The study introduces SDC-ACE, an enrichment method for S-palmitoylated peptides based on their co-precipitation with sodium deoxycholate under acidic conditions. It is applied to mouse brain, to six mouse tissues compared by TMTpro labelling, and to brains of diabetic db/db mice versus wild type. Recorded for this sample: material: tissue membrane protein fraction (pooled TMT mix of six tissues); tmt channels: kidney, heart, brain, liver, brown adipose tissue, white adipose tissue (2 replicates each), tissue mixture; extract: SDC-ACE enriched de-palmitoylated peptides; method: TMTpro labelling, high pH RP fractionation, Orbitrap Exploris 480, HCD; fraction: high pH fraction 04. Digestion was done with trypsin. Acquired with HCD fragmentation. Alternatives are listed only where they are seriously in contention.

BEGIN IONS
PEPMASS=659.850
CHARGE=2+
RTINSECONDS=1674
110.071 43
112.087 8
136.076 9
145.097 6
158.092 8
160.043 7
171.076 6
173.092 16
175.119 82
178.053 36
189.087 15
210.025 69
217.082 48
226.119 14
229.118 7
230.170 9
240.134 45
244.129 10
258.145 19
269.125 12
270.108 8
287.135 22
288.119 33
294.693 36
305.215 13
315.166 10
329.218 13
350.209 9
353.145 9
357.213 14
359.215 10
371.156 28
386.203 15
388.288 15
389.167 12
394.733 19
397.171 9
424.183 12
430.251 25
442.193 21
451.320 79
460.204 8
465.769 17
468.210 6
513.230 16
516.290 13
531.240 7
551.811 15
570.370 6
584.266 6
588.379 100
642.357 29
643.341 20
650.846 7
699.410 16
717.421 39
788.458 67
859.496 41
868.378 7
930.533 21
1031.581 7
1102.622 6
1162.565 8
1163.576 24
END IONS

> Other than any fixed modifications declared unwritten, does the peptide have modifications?
Yes. To report: a TMTpro tag on K10.

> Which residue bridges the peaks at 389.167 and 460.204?
The interval measures 71.037 and matches alanine (A), residue mass 71.037.

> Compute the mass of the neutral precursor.
Neutral mass: 1317.685 Da; formula: (m/z − 1.00728) × 2.

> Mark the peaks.
588.38 (y2+), 451.32 (y1+), 788.46 (y4+), 217.08 (b2+), 110.07 (H immonium), 859.50 (y5+), 717.42 (y3+), 288.12 (b3+), 371.16 (b4-H2O+), 430.25 (y5++), 442.19 (b5-H2O+), 930.53 (y6+), 465.77 (y6++), 513.23 (b6-H2O+), 699.41 (y3-H2O+), 173.09 (int. AT), 551.81 (y8++), 189.09 (a2+), 226.12 (int. ATA-H2O), 516.29 (y7++), 305.22 (intact tag), 389.17 (b4+), 244.13 (int. ATA), 315.17 (int. ATAA), 460.20 (b5+), 270.11 (b3-H2O+), 1031.58 (y7+), 531.24 (b6+), 868.38 (b9+), 650.85 (p-H2O++), 1102.62 (y8+), 570.37 (y2-H2O+), 145.10 (int. AT-CO), 584.27 (b7-H2O+)

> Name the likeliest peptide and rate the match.
SEATAAAEHK(+304.21)
Est. probability: 99%
Could also be: -

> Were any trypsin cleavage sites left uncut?
None present.